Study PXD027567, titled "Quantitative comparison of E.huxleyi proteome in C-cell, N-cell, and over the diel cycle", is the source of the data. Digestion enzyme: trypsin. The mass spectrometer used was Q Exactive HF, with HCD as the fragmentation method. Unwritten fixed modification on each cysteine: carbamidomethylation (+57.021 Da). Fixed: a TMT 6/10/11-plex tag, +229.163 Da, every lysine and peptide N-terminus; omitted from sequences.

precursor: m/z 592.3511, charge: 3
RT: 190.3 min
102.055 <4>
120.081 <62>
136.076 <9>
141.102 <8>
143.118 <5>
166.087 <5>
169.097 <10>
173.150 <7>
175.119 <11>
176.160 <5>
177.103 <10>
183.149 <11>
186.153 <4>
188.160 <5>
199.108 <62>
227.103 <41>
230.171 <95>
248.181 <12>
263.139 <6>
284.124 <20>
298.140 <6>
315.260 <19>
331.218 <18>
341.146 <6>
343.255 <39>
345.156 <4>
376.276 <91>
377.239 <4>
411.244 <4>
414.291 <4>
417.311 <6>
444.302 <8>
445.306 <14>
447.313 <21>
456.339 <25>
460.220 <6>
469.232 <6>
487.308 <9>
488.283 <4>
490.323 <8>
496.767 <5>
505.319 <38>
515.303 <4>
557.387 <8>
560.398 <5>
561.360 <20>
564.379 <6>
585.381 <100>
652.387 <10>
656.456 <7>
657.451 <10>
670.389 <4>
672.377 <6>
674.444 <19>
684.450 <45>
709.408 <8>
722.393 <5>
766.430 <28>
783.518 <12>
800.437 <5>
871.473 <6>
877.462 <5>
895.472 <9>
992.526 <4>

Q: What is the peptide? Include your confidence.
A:
- ILEVVPEGGFEK | 0.99

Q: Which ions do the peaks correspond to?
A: 376.276 y1, 505.319 y2, 652.387 y3, 709.408 y4, 766.430 y5, 895.472 y6, 992.526 y7, 496.767 y7++, 343.255 b1, 456.339 b2, 585.381 b3, 684.450 b4, 783.518 b5, 487.308 y2-H2O, 877.462 y6-H2O, 315.260 a1, 557.387 a3, 656.456 a4, 199.108 int(PE-CO), 227.103 int(PE), 284.124 int(PEG), 341.146 int(PEGG), 102.055 immonium E, 120.081 immonium F, 230.171 intact tag

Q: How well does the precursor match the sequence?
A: The m/z should be 592.3500 in theory, so the error is +1.8 ppm.